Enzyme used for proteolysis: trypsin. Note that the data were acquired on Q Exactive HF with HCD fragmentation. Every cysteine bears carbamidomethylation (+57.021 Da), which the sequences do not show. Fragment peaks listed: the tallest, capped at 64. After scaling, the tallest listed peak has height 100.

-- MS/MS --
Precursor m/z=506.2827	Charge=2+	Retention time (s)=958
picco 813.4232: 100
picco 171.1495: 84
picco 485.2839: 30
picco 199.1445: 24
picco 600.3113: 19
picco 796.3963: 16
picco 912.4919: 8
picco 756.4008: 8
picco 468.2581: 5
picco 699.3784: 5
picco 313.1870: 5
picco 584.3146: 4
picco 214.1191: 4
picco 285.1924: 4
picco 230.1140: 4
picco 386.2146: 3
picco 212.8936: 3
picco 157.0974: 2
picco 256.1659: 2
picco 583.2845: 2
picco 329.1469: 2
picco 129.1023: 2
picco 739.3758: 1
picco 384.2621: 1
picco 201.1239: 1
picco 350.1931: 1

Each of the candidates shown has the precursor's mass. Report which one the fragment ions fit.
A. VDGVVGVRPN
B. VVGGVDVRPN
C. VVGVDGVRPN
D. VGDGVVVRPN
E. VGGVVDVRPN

Option B. Number of matched b and y ions: 4 for A, 12 for B, 8 for C, 6 for D and 10 for E.

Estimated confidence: 99%
Labelled peaks: 129.1023 (internal VG-CO) | 157.0974 (internal VG) | 171.1495 (a2) | 199.1445 (b2) | 214.1191 (internal VGG) | 230.1140 (y2) | 256.1659 (b3) | 285.1924 (a4) | 313.1870 (b4) | 329.1469 (internal GGVD) | 350.1931 (y6^2+) | 386.2146 (y3) | 468.2581 (y4-NH3) | 485.2839 (y4) | 583.2845 (y5-NH3) | 600.3113 (y5) | 699.3784 (y6) | 739.3758 (y7-NH3) | 756.4008 (y7) | 796.3963 (y8-NH3) | 813.4232 (y8) | 912.4919 (y9)